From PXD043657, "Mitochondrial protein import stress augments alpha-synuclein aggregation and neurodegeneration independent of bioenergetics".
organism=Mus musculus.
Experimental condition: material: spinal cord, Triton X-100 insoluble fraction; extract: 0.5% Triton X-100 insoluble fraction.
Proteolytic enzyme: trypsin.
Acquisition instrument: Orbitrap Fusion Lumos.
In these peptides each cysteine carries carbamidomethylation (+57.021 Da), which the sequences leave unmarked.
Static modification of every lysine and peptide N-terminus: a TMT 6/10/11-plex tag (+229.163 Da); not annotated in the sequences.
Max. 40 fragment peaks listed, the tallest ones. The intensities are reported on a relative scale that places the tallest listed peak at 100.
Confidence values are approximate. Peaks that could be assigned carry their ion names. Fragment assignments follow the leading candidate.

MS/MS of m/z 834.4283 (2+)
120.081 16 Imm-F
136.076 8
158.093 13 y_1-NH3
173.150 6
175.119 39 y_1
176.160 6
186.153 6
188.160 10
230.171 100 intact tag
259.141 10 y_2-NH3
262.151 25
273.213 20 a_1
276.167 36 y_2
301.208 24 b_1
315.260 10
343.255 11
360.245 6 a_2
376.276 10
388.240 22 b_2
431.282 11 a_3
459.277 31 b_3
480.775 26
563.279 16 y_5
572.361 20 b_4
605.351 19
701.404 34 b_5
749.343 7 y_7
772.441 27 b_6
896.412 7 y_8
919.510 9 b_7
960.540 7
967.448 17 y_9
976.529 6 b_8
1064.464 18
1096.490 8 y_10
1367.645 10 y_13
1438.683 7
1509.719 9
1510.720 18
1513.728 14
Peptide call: ASALEAFGESAETR - very high
PTMs: only the fixed ones | Chemical formula: C68[13C]4H115N18[15N]O26 | Theoretical neutral mass: 1666.8365 Da | Error: +3.3 ppm | Explained intensity: 70% | Cleavages seen: 11 of 13 | Protein: Tubulin-specific chaperone D (Tbcd, Q8BYA0) | Location: 24-37 | Organism: Mus musculus | Residues the ladder does not order: S10-E12